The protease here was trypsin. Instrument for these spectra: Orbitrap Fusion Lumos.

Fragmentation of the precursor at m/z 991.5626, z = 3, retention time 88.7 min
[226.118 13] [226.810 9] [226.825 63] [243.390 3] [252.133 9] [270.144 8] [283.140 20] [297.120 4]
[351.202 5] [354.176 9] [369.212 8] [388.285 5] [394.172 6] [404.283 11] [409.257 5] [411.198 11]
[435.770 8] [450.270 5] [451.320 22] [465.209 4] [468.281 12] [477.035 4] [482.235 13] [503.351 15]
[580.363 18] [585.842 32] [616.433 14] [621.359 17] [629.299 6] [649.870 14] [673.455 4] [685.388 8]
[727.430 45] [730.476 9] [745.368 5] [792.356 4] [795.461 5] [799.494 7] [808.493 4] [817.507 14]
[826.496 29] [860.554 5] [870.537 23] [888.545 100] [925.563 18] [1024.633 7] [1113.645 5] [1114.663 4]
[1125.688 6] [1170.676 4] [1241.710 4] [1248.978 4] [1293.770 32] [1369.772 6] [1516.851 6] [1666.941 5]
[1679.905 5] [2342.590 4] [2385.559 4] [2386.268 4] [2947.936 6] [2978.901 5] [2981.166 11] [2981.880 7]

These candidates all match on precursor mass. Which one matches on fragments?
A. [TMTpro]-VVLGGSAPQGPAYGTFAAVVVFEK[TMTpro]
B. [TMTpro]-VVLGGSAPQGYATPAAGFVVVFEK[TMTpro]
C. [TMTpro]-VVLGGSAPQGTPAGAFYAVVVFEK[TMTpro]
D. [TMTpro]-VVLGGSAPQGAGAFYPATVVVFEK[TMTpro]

Best fit: D
Per candidate, the matched b and y ions number 15 for A, 15 for B, 15 for C and 20 for D.

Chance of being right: 0.99
Identified fragments:
- internal PQ, 226.118
- internal PAT-H2O, 252.133
- internal PAT, 270.144
- internal PQG, 283.140
- internal APQG, 354.176
- internal PATV, 369.212
- b1, 404.283
- internal PQGAG, 411.198
- y1, 451.320
- internal PATVV, 468.281
- internal PQGAGA, 482.235
- b2, 503.351
- y2, 580.363
- b3, 616.433
- b4, 673.455
- y3, 727.430
- b5, 730.476
- b6-H2O, 799.494
- y4-H2O, 808.493
- b6, 817.507
- y4, 826.496
- a7, 860.554
- b7-H2O, 870.537
- b7, 888.545
- y5, 925.563
- y6, 1024.633
- y7, 1125.688
- b10, 1170.676
- b11, 1241.710
- y9, 1293.770
- b13, 1369.772
- b14, 1516.851
- b15, 1679.905